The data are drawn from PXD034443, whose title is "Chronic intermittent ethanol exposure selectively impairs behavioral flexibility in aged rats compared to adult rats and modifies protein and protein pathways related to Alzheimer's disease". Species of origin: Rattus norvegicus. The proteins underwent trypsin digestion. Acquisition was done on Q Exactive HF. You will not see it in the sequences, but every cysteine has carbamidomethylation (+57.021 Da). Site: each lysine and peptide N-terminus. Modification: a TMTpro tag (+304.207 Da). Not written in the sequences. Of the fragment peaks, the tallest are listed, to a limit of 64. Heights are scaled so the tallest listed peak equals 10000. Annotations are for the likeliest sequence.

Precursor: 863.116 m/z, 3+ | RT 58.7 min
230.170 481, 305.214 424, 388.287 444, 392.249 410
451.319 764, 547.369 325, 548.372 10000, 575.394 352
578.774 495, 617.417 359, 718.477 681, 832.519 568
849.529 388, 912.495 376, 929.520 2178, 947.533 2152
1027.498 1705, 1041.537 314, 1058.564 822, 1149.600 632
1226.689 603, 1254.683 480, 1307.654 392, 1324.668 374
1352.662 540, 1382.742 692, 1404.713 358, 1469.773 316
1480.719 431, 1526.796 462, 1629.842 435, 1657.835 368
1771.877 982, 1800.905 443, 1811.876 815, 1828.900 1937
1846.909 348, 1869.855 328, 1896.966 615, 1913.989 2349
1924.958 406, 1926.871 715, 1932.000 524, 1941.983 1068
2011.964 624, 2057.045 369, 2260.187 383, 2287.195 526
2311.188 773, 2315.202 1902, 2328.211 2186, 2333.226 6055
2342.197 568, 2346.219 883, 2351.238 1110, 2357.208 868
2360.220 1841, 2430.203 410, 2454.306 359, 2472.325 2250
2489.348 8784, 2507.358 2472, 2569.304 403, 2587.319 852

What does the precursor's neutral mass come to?
From (m/z − 1.00728) × 3 we get 2586.326 Da.

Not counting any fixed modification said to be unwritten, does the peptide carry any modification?
Yes, specifically phosphorylation on S3.

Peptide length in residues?
Its length is 17 residues.

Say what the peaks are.
305.214 is cleaved tag, 451.319 is y1+, 548.372 is y2+, 578.774 is b6++, 617.417 is b2+, 718.477 is y4+, 832.519 is y5+, 929.520 is b5-H3PO4+, 1027.498 is b5+, 1058.564 is b6-H3PO4+, 1254.683 is b8-H3PO4+, 1324.668 is a8+, 1352.662 is b8+, 1382.742 is b9-H3PO4+, 1469.773 is b10-H3PO4+, 1480.719 is b9+, 1526.796 is b11-H3PO4+, 1657.835 is b12-H3PO4+, 1771.877 is b13-H3PO4+, 1828.900 is b14-H3PO4+, 1869.855 is b13+, 1926.871 is b14+, 1941.983 is b15-H3PO4+, 2587.319 is p+

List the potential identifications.
#1 RRS[Phospho]QDEPVQSGMNGIPK - 0.99

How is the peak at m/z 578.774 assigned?
The ion b6++ gives the peak at m/z 578.774; it corresponds to the first 6 residues (RRSQDE), charge 2+.

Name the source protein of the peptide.
Sarcoplasmic/endoplasmic reticulum calcium ATPase regulator ARLN (Arln, Q498U0), residues 24 to 40.

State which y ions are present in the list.
y1, y2, y4 and y5.